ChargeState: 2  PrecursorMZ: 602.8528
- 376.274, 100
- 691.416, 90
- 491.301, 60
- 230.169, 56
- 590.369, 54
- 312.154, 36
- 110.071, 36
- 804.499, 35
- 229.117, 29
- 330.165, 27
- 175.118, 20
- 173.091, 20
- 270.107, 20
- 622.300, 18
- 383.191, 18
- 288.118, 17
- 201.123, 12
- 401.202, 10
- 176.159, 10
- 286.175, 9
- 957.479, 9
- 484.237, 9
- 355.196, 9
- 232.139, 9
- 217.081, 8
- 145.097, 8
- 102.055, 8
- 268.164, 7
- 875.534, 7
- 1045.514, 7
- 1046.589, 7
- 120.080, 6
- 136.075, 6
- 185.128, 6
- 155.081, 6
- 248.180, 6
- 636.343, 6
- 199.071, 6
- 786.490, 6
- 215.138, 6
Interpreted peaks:
y1	376.274
y2	491.301
y3	590.369
y4	691.416
y5	804.499
y6	875.534
b2	229.117
b3	330.165
b4	401.202
y5-H2O	786.490
b3-H2O	312.154
b4-H2O	383.191
a2	201.123
internal-TA-CO	145.097
internal-TA-H2O	155.081
internal-TA	173.091
internal-AL	185.128
internal-DT-H2O	199.071
internal-LT	215.138
internal-DT	217.081
internal-TAL-H2O	268.164
internal-DTA-H2O	270.107
internal-TAL	286.175
internal-DTA	288.118
whole tag	230.169
Sequence: LDTALTVDK(+229.16) [very strong]
PTMs: a TMT 6/10/11-plex tag on K9 | Elemental formula: C50[13C]4H94N11[15N]O18 | Calculated mass: 1203.6914 Da | Share of listed intensity explained: 80% | Precursor neutral mass: 1203.691 Da | Residues the ladder does not order: L1-D2

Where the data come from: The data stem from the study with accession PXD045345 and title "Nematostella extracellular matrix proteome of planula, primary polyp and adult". Sample: Nematostella vectensis. Sample conditions: material: decellularized mesoglea (extracellular matrix). For digestion, trypsin was used. The mass spectrometer used for acquisition was Q Exactive.